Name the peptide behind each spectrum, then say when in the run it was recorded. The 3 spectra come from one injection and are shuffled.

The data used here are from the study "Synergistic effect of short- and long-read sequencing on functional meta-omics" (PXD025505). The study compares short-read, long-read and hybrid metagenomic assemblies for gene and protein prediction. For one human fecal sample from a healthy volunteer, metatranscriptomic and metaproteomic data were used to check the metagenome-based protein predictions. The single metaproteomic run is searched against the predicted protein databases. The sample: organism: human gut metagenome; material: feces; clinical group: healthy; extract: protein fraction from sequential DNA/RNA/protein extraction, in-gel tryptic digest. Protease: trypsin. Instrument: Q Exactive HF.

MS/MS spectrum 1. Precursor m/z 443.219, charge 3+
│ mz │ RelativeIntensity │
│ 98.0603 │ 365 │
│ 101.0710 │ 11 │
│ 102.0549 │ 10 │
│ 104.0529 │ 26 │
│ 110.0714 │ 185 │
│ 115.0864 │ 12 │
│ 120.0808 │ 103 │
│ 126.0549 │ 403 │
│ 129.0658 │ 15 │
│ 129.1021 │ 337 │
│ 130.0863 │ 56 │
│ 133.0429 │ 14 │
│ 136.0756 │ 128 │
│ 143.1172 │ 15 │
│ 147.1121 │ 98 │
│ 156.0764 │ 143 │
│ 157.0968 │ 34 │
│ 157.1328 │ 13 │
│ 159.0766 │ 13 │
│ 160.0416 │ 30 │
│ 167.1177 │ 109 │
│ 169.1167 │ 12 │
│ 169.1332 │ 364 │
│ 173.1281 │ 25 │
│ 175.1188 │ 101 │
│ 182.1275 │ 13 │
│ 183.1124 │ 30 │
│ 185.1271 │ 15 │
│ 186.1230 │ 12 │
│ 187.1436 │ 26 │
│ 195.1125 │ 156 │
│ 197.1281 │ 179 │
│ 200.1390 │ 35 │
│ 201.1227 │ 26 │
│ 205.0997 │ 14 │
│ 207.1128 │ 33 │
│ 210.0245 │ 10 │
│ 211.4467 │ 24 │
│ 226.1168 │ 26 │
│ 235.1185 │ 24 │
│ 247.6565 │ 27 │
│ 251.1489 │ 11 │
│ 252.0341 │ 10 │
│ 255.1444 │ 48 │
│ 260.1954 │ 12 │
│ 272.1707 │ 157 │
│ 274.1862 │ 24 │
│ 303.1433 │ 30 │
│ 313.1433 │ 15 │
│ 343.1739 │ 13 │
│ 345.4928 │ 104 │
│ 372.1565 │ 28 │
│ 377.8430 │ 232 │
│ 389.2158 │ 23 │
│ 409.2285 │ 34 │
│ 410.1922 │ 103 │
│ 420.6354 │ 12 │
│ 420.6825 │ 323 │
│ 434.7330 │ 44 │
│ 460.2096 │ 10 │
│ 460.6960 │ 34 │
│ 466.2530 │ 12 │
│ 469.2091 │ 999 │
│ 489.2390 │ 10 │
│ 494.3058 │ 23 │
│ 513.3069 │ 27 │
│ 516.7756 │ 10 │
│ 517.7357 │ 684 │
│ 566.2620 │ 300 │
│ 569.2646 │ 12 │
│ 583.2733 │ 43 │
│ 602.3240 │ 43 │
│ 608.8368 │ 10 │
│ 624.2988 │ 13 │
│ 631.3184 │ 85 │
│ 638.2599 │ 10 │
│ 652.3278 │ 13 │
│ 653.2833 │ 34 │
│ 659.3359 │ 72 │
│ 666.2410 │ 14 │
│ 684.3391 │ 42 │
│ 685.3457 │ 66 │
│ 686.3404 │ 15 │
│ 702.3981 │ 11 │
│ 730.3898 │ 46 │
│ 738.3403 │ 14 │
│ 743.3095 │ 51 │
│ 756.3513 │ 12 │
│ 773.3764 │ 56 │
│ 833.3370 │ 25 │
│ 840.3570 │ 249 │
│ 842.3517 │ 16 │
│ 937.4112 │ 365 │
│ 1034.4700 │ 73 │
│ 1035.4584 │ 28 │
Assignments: y1 +R (175.1188), y2 +P (272.1707), y3 +H (409.2285), y4 +C[Propionamide] (583.2733), y5 +C[Carbamidomethyl] (743.3095), y5(2+) (372.1565), y6 +P (840.3570), y6(2+) (420.6825), y7 +P (937.4112), y7(2+) (469.2091), y8 +P (1034.4700), y8(2+) (517.7357), y8(3+) (345.4928), y9(2+) +P (566.2620), y9(3+) (377.8430), y10(3+) +P (410.1922), b2 +VP (197.1281), y2-NH3 (255.1444), y7-NH3(2+) (460.6960), a2 (169.1332), int PP-CO (167.1177), int PP (195.1125), int HP (235.1185), int PPPP (389.2158), Imm-H (110.0714), Imm-C(cam) (133.0429)
Suggested sequence: VPPPPPC[Carbamidomethyl]C[Propionamide]HPR (90%)
Recorded at 18.8 min

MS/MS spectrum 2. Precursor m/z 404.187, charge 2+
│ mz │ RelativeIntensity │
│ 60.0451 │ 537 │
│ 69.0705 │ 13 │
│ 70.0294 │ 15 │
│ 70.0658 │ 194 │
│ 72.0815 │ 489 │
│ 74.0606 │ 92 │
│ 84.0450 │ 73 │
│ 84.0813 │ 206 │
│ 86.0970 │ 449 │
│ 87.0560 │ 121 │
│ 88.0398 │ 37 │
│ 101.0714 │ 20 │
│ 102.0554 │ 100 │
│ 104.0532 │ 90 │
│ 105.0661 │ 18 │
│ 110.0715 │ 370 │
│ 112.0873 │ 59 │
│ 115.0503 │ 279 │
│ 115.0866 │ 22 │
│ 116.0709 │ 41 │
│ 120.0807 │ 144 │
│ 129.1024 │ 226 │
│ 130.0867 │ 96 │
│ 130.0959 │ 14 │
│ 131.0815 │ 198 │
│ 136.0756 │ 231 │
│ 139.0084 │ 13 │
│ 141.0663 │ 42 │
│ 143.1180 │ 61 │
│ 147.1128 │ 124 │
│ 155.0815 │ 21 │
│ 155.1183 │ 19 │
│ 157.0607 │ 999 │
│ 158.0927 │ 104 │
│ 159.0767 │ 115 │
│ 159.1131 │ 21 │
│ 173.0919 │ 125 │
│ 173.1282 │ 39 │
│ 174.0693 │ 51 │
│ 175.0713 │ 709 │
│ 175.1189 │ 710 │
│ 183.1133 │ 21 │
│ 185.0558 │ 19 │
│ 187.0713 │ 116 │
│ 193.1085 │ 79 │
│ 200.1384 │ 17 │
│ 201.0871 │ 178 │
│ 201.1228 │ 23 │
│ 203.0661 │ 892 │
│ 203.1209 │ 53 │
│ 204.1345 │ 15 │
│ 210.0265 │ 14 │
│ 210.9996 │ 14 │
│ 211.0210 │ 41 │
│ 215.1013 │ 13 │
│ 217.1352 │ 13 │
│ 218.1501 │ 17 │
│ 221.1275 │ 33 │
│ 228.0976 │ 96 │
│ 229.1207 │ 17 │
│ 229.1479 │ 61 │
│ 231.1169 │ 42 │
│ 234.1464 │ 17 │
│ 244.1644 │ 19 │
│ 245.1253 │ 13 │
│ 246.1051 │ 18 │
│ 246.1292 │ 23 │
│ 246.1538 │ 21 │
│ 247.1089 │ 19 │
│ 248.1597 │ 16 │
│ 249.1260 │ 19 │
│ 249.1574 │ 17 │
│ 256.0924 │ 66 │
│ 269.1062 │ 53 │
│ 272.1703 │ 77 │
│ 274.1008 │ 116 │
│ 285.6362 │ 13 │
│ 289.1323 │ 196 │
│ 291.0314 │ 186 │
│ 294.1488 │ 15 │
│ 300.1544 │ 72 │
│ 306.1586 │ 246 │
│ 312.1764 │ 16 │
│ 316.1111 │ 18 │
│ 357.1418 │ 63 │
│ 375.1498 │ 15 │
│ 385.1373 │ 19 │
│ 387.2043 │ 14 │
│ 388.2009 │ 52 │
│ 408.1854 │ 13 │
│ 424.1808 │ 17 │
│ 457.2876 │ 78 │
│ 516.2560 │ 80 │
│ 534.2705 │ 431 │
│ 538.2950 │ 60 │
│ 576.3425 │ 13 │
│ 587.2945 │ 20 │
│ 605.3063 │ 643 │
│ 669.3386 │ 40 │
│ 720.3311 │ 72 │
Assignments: y1 +R (175.1189), y2 +M (306.1586), y4 +EV (534.2705), y5 +A (605.3063), y6 +N[Deamidated] (720.3311), b2 +SN[Deamidated] (203.0661), b3 +A (274.1008), y1-NH3 (158.0927), y2-NH3 (289.1323), y3-NH3 (388.2009), y4-H2O (516.2560), y5-H2O (587.2945), y5-H2O(2+) (294.1488), b2-H2O (185.0558), b3-H2O (256.0924), b4-H2O (385.1373), a1 (60.0451), a2 (175.0713), a3 (246.1051), int N[Deamidated]A-CO (159.0767), int AE-CO (173.0919), int N[Deamidated]A (187.0713), int AE (201.0871), int VM-CO (203.1209), int VM (231.1169), int AEV (300.1544), int N[Deamidated]AE (316.1111), Imm-V (72.0815), Imm-E-H2O (84.0450), Imm-E (102.0554), Imm-M (104.0532), Imm-R-NH3 (112.0873)
Suggested sequence: SN[Deamidated]AEVMR (98%)
Recorded at 16.2 min

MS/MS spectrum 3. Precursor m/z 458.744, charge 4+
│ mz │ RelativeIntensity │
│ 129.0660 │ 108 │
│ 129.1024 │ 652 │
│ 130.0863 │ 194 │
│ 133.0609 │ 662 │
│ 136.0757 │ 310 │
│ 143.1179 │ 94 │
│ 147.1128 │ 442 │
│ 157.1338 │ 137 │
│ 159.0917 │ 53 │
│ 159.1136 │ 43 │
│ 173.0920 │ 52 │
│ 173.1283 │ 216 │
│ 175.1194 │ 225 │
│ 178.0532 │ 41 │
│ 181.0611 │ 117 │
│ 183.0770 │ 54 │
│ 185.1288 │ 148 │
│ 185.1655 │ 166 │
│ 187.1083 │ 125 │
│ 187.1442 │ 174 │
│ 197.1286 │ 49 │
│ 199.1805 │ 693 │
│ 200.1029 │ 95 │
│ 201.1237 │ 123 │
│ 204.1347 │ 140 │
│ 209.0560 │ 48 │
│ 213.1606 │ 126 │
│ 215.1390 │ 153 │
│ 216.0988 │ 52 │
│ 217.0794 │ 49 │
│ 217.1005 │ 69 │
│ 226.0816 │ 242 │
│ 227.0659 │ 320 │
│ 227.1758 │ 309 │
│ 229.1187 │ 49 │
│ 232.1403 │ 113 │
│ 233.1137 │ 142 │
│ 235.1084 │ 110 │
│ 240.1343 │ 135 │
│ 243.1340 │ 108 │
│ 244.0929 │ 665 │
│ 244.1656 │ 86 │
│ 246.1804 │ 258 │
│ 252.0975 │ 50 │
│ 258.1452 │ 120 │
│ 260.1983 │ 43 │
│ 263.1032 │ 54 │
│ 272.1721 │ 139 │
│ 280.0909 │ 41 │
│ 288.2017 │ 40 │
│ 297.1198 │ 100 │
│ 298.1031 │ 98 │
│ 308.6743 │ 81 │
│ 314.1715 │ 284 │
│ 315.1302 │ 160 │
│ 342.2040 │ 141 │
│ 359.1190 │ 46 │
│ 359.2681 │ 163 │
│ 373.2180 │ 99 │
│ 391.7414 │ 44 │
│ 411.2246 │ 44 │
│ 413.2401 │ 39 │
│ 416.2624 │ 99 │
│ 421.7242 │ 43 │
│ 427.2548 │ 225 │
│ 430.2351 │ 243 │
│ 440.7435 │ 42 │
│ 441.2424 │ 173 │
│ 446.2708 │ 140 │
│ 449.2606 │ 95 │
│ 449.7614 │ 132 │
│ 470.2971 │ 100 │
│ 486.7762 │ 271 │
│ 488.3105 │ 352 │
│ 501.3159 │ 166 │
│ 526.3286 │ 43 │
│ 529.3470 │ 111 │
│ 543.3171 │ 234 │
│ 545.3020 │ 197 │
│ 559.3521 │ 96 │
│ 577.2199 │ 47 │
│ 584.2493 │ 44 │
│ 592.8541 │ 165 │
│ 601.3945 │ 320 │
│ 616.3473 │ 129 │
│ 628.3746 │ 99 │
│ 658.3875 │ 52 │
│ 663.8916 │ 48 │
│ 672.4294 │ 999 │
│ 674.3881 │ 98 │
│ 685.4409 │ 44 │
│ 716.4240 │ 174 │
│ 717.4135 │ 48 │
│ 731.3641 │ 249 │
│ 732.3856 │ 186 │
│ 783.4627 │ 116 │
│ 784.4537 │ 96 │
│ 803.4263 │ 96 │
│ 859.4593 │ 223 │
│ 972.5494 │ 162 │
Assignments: y1 +K (147.1128), y2 +P (244.1656), y3 +T[Formyl] (373.2180), y3(2+) (187.1083), y4 +K (501.3159), y5 +D (616.3473), y5(2+) (308.6743), y6 +D (731.3641), y7 +K (859.4593), y7(2+) (430.2351), y8 +I (972.5494), y8(2+) (486.7762), y9(2+) +I (543.3171), y10(2+) +V (592.8541), y11(2+) +A (628.3746), y12(2+) +A (663.8916), b2 +FD (263.1032), b5 +ENA (577.2199), y1-H2O (129.1024), y1-NH3 (130.0863), y7-NH3(2+) (421.7242), a2 (235.1084)
Suggested sequence: FDENAAVIIKDDKT[Formyl]PK (90%)
Recorded at 40.7 min